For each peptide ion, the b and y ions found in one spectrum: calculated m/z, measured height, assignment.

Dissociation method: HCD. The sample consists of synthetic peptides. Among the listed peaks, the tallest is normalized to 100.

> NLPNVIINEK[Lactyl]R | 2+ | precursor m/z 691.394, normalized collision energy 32
175.119[29%][y1] 228.134[26%][b2] 325.187[7%][b3] 375.235[17%][y2] 439.230[4%][b4]
504.278[12%][y3] 538.298[8%][b5] 577.830[45%][y9²⁺] 618.321[36%][y4] 634.372[4%][y10²⁺]
651.382[6%][b6] 731.405[74%][y5] 844.489[100%][y6] 943.557[18%][y7] 1057.600[37%][y8]
1154.653[64%][y9] 1267.737[1%][y10]

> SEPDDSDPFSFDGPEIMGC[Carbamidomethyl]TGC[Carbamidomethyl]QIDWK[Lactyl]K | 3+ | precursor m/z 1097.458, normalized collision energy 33
147.113[46%][y1] 217.082[15%][b2] 347.229[92%][y2] 533.308[83%][y3] 648.335[100%][y4]
746.247[10%][b7] 761.419[41%][y5] 889.478[25%][y6] 990.369[22%][b9] 1049.508[14%][y7]
1077.401[20%][b10] 1106.530[24%][y8] 1224.469[9%][b11] 1396.518[19%][b13] 1622.613[23%][b15]

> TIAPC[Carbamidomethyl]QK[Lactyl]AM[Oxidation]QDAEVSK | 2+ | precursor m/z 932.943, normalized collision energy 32
147.113[29%][y1] 215.139[100%][b2] 234.145[83%][y2] 286.176[34%][b3] 333.213[47%][y3]
383.229[2%][b4] 462.256[18%][y4] 533.293[31%][y5] 543.260[1%][b5] 597.787[2%][y10²⁺]
648.320[19%][y6] 661.816[2%][y11²⁺] 776.378[15%][y7] 923.414[22%][y8] 994.451[49%][y9]
1194.567[24%][y10] 1217.565[1%][b10] 1322.626[15%][y11] 1403.629[2%][b12]